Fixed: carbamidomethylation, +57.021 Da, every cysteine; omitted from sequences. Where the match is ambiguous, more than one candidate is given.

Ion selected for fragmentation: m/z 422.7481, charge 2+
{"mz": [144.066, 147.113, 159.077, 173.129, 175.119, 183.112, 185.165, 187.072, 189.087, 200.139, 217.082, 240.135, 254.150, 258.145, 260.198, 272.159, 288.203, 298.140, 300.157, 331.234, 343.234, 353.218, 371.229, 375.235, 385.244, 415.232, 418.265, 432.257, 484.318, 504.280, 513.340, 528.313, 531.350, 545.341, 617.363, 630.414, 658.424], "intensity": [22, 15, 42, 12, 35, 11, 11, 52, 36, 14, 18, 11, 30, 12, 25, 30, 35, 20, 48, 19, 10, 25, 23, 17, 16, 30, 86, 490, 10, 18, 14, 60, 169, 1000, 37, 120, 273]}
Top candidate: DAILGSLR, 0.99
Modifications: none
Elemental formula: C36H65N11O12
Error: +0.3 ppm
Bonds covered: 6 of 7
Order not fixed by the main ion series: D1-A2
Labelled peaks: 159.077 is a2; 175.119 is y1; 187.072 is b2; 240.135 is int(LGS-H2O); 258.145 is int(LGS); 272.159 is a3; 288.203 is y2; 300.157 is b3; 371.229 is int(ILGS); 375.235 is y3; 415.232 is y4-NH3; 432.257 is y4; 528.313 is y5-NH3; 545.341 is y5; 658.424 is y6

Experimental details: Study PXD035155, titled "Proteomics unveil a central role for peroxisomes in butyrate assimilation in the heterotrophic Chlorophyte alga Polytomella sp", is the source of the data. Taxon: Polytomella sp. SAG 198.80. Sample details: strain: SAG 198.80; material: cells; medium: HBP medium with butyrate (1 gC/L); time: exponential growth phase. Digestion protease: trypsin. The data come from Q Exactive HF.